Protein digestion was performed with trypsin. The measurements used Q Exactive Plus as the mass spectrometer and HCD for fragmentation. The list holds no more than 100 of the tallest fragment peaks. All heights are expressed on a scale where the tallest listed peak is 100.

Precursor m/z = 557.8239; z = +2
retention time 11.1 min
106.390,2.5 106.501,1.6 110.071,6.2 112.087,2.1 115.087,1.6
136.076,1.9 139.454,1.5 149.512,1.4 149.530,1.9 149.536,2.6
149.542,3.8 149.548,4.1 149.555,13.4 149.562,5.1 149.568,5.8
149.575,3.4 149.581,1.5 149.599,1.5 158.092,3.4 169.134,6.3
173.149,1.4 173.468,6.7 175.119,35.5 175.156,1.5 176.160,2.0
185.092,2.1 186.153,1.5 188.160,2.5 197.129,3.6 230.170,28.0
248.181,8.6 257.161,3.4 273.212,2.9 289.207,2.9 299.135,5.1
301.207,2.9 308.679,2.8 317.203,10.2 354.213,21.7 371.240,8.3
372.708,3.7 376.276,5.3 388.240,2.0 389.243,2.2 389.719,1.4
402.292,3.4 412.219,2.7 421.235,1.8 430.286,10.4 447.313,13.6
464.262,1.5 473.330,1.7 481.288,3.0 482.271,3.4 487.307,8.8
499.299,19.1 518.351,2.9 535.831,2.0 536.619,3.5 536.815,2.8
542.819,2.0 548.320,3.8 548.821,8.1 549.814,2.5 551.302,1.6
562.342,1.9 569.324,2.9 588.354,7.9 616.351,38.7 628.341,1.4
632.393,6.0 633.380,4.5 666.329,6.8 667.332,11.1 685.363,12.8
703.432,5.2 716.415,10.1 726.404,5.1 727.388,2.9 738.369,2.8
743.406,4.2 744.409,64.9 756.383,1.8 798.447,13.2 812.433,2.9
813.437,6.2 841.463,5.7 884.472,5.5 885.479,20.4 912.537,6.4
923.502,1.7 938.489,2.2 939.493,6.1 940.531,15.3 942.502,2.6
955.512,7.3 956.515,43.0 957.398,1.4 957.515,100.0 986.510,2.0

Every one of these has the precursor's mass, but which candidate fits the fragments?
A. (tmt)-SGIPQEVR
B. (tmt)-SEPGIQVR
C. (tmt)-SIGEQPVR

C. For the b and y ions, the match counts are 7 for A, 5 for B and 13 for C.

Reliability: 0.99
Ions assigned: 175.119 -> y1; 371.240 -> y3; 499.299 -> y4; 628.341 -> y5; 685.363 -> y6; 798.447 -> y7; 317.203 -> b1; 430.286 -> b2; 487.307 -> b3; 616.351 -> b4; 744.409 -> b5; 841.463 -> b6; 940.531 -> b7; 158.092 -> y1-NH3; 257.161 -> y2-NH3; 354.213 -> y3-NH3; 481.288 -> y4-H2O; 482.271 -> y4-NH3; 726.404 -> b5-H2O; 727.388 -> b5-NH3; 923.502 -> b7-NH3; 289.207 -> a1; 402.292 -> a2; 588.354 -> a4; 716.415 -> a5; 912.537 -> a7; 548.821 -> parent-H2O(2+); 112.087 -> immonium R-NH3; 230.170 -> tag ion